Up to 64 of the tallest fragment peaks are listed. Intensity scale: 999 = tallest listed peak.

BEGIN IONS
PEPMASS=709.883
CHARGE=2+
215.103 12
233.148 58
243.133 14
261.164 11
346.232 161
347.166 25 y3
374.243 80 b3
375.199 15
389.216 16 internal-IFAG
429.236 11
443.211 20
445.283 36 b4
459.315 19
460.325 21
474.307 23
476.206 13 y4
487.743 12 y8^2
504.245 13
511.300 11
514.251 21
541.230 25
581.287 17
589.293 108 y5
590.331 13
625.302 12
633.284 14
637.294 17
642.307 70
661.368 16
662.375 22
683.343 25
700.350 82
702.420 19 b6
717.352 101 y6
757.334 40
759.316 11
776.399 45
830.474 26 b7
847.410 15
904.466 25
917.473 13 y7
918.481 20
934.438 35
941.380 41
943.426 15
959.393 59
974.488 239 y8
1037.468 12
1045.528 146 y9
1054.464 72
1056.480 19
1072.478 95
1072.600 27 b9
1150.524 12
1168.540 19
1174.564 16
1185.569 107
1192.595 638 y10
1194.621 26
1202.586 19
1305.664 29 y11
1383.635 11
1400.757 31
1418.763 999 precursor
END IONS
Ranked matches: {"LIFAGK[Lactyl]QLEDGR": 0.90}
Modified residues: lactylation on K6
Formula: C63H103N17O20
Share of listed intensity explained: 63%
Backbone bonds with an ion: 9 of 11
Observed mass: 1417.751 Da

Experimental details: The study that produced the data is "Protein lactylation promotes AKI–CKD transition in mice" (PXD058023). The material is from Mus musculus. Enzymatic digestion was performed using trypsin. Acquisition was done on timsTOF Pro. These are deconvoluted peaks, so an ion of higher charge, the precursor included, can appear at its 1+ m/z.